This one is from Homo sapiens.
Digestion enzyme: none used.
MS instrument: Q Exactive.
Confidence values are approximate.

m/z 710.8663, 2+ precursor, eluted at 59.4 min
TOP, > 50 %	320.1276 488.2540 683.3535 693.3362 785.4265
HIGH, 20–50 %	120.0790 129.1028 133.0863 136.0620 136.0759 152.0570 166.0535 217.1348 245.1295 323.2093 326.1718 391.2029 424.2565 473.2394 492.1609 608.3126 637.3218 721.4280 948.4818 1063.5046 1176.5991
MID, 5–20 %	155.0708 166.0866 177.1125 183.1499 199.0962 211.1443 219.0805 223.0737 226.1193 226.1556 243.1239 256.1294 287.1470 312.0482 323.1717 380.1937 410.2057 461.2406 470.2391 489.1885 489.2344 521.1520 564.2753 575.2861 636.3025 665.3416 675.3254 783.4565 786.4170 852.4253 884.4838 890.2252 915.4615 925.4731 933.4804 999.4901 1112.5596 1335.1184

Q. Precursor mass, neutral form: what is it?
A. 1419.718 Da, where the mass equals 2 times (m/z − 1.00728).

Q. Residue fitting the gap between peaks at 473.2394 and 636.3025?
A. Gap 163.0631: tyrosine (Y), residue mass 163.0633.

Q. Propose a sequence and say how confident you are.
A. FPLDYPLSPPKM(ox) (99%)

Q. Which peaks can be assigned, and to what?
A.
120.0790,immonium F
136.0759,immonium Y
166.0535,y(1)
217.1348,a(2)
245.1295,b(2)
323.2093,int(PPK)
326.1718,int(PLD)
391.2029,y(3)
424.2565,y(4)-CH4SO
461.2406,int(YPLS)
473.2394,b(4)
488.2540,y(4)
489.2344,int(PLDY)
575.2861,y(5)
608.3126,a(5)
636.3025,b(5)
637.3218,y(11)^2+
721.4280,y(7)-CH4SO
785.4265,y(7)
884.4838,y(8)-CH4SO
915.4615,b(8)-H2O
933.4804,b(8)
948.4818,y(8)
1063.5046,y(9)
1176.5991,y(10)